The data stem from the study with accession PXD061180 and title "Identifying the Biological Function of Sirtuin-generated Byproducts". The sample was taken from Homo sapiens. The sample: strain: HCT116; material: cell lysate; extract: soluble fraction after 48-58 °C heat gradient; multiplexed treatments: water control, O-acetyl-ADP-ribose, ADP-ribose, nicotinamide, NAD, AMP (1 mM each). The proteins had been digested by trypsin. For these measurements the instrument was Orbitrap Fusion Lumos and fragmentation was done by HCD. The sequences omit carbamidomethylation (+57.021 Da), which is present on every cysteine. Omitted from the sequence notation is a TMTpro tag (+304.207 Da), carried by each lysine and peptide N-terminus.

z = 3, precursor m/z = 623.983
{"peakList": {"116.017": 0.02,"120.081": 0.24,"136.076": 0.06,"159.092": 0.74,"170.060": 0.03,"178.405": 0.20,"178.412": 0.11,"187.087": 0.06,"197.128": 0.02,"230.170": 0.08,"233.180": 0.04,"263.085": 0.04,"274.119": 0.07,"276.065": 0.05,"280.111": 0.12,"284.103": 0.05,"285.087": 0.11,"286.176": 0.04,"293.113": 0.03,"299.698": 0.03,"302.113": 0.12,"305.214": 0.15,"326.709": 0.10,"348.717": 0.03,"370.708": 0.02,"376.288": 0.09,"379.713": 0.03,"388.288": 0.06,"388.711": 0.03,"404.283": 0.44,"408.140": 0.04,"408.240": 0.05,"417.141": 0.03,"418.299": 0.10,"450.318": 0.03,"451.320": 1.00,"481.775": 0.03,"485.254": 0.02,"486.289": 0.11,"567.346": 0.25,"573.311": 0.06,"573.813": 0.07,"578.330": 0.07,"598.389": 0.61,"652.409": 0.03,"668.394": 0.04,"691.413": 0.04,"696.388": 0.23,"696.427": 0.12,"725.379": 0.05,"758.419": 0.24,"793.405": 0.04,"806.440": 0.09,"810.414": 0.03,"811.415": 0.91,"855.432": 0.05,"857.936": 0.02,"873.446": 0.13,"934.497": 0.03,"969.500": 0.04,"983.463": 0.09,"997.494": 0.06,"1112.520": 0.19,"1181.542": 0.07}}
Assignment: VYEDWDCFK, very strong
Mods: only the fixed ones
Theoretical neutral mass: 1868.9264 Da
Intensity explained: 72%
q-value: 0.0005
Species: Homo sapiens
Measured neutral mass: 1868.927 Da
Peak labels: y1 = 451.320, b4 = 811.415, imm(W) = 159.092, y2 = 598.389, b1 = 404.283, b2 = 567.346, y3 = 758.419, imm(F) = 120.081, b3 = 696.388, b6 = 1112.520, cleaved tag = 305.214, y4 = 873.446, internal DW = 302.113, a1 = 376.288, internal DW-CO = 274.119, imm(Y) = 136.076, b5 = 997.494, internal DC = 276.065, y4-H2O = 855.432, b4-H2O = 793.405, a5 = 969.500, internal YED = 408.140, a3 = 668.394, y2++ = 299.698, internal YE = 293.113, y3++ = 379.713, internal DWD = 417.141